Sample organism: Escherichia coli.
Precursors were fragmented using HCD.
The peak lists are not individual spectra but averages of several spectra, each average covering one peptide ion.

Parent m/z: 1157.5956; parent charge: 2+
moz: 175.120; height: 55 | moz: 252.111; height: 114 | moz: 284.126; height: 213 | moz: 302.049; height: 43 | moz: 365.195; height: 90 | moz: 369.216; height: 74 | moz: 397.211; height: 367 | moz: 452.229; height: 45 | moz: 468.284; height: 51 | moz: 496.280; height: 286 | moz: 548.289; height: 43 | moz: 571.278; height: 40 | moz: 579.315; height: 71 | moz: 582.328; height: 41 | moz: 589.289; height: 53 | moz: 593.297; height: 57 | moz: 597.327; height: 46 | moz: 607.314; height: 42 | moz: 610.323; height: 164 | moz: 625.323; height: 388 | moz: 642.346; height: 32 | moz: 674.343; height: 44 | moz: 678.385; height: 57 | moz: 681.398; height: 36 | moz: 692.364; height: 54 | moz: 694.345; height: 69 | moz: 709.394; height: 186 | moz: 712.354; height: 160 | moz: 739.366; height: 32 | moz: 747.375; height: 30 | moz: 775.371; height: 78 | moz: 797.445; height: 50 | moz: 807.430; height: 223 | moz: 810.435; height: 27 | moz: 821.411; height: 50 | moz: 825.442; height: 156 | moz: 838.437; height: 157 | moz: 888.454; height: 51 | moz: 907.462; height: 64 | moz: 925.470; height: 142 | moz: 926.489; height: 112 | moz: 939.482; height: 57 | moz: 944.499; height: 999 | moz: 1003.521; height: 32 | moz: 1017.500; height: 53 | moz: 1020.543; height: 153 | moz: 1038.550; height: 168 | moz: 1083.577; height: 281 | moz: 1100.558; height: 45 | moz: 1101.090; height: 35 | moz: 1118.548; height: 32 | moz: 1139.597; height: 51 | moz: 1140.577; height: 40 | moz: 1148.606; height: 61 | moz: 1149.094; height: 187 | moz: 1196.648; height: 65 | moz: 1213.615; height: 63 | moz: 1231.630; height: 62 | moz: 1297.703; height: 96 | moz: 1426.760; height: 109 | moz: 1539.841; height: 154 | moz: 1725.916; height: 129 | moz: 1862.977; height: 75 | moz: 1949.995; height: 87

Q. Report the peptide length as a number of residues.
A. The peptide has 19 residues.

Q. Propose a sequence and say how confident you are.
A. NHLSHWLETLPAQIANWQR
Probability correct: 99%

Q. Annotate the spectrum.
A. 175.120 [y1], 674.343 [y5], 1083.577 [y9], 1196.648 [y10], 1297.703 [y11], 1426.760 [y12], 1539.841 [y13], 1725.916 [y14], 1862.977 [y15], 1949.995 [y16], 252.111 [b2], 365.195 [b3], 452.229 [b4], 589.289 [b5], 775.371 [b6], 888.454 [b7], 1017.500 [b8], 1118.548 [b9], 1231.630 [b10], 571.278 [b5-H2O], 1213.615 [b10-H2O], 607.314 [b10-H2O++], 747.375 [a6], 1148.606 [p-H2O++], 1149.094 [p-NH3++]

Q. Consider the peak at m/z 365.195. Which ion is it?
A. m/z 365.195 corresponds to b3, i.e. the first 3 residues (NHL), charge 1+.